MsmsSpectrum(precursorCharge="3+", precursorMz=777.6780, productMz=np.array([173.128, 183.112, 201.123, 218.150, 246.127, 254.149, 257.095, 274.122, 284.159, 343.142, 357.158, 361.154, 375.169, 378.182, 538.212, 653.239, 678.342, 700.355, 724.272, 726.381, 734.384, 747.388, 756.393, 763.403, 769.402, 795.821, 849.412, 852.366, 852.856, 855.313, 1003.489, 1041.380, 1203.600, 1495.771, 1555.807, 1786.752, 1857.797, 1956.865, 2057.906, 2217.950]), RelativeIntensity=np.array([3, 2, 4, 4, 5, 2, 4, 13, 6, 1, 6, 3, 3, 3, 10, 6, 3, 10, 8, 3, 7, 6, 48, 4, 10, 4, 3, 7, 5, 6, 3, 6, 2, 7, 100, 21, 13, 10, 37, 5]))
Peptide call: LC(cam)TVAT(-h2o)LRETYGEMADC(cam)C(cam)AK
Match probability: 85%
Other contenders: none
Theoretical neutral mass: 2330.0163 Da | Error: -1.8 ppm | Backbone bonds with an ion: 14 of 19 | Protein match: Albumin (ALB, P02768) | Protein positions: 98-117 | Species: Homo sapiens | Observed mass: 2330.012 Da | Order not fixed by the main ion series: R8-Y11, G12-E13, A19-K20
Peak assignments:
ion	m/z
y2	218.15
y3	378.18
y4	538.21
y5	653.24
y6	724.27
y7	855.31
y9	1041.38
y13++	795.82
y14++	852.37
y15	1786.75
y16	1857.80
y17	1956.87
y18	2057.91
y19	2217.95
b2	274.12
b3	375.17
y2-NH3	201.12
y3-NH3	361.15
b3-H2O	357.16
a2	246.13
int. VAT(-h2o)	254.15

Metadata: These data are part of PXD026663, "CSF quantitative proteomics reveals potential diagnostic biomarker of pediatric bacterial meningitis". Derived from Homo sapiens. CSF 50 ul, RapigestSF denaturation, DTT reduction, IAM alkylation, overnight trypsin digestion, desalting; nanoLC (EASY-nLC 1000) Q Exactive Plus, 120 min gradient, DDA HCD. Conditions of this sample: material: cerebrospinal fluid. Enzyme used for proteolysis: trypsin. Processing: isotope clusters collapsed and converted to charge 1; other peaks left as measured.